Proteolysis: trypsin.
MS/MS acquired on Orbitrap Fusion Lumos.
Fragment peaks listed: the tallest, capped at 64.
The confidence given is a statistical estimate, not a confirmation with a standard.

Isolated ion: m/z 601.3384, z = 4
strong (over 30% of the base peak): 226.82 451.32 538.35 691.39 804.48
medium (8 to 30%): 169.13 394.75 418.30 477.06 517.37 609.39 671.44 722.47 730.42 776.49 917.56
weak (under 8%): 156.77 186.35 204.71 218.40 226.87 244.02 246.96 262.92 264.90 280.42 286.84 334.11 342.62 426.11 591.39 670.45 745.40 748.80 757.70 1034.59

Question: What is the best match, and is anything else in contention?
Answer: [TMTpro]-LESGLLSMSDLETLASK[TMTpro]
Reliability: 99%

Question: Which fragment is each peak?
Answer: y1 (451.32), y2 (538.35), y3 (609.39), y4 (722.47), b1 (418.30), b4 (691.39), b5 (804.48), b6 (917.56), a5 (776.49), internal MSD (334.11)

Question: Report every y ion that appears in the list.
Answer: y1, y2, y3 and y4.

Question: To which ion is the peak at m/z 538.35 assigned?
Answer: The m/z 538.35 peak is y2, meaning the last 2 residues (SK), charge 1+.

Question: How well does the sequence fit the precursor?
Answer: Calculated m/z: 601.3391; error: -1.1 ppm.